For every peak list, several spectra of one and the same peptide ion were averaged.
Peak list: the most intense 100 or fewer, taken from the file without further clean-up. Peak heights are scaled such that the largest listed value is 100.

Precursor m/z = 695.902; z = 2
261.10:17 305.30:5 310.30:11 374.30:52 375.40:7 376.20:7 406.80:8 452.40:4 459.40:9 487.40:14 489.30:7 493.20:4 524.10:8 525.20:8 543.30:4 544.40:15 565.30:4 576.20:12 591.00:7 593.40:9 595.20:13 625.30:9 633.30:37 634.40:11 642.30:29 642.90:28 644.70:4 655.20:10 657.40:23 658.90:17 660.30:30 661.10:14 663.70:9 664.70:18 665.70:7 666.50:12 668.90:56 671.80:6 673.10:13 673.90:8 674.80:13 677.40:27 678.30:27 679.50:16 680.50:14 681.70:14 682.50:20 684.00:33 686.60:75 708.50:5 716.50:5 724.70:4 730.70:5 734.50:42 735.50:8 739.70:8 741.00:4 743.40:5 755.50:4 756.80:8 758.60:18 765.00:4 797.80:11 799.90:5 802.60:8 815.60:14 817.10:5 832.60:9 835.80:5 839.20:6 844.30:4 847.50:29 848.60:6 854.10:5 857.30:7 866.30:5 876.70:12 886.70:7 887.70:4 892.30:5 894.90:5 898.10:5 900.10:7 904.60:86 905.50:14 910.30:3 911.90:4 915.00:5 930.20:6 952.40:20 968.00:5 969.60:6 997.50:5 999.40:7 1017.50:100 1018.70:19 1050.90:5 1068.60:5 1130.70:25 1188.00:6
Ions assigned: 305.30: y3, 376.20: y4, 489.30: y5, 576.20: y6, 633.30: y7, 734.50: y8, 847.50: y9, 904.60: y10, 1017.50: y11, 1130.70: y12, 261.10: b2, 374.30: b3, 487.40: b4, 544.40: b5, 657.40: b6, 758.60: b7, 815.60: b8, 716.50: y8-18, 997.50: b10-18, 1068.60: b11-18, 459.40: a4, 686.60: precursor-18^2, 375.40: b3+i, 634.40: y7+i, 735.50: y8+i, 848.60: y9+i, 905.50: y10+i
Possible sequences: {"M[Oxidation]LILGLTGSIATGK": "firm"}
Monoisotopic mass: 1389.7901 Da
Residues whose order the peaks leave open: M1-L2, T12-K14

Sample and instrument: Sampled organism(s): Schizosaccharomyces pombe. Fragmentation mode: CID. Expect fragment mass errors of up to 0.5 m/z.